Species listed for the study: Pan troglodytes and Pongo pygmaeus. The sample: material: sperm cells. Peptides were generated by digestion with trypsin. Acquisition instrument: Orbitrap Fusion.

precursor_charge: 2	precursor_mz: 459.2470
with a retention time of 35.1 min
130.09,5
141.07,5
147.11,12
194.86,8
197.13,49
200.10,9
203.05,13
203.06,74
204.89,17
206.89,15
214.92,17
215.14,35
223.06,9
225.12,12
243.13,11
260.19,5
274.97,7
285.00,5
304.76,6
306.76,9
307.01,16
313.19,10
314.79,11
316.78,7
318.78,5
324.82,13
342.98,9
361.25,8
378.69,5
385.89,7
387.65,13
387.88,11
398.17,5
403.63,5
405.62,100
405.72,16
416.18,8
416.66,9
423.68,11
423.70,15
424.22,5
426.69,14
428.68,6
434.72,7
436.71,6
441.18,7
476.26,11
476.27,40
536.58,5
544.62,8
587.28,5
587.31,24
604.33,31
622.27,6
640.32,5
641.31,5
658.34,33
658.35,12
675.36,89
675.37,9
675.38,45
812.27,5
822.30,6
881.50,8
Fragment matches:
y1+: 147.11
y2+: 260.19
y3+: 361.25
y4+: 476.27
y5+: 604.33
y6+: 675.37
b2+: 243.13
y1-NH3+: 130.09
y5-NH3+: 587.31
y6-NH3+: 658.34
b2-H2O+: 225.12
b4-H2O+: 424.22
a2+: 215.14
internal LAQ: 313.19
internal AQDT: 416.18
Interpretation: ELAQDTIK (99%)
Modifications: none | Elemental formula: C39H68N10O15 | Theoretical neutral mass: 916.4866 Da | Error: -7.7 ppm | Explained intensity: 25% | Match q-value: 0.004 | Taxon: Pan troglodytes | Peptide ends: one end was not made by the enzyme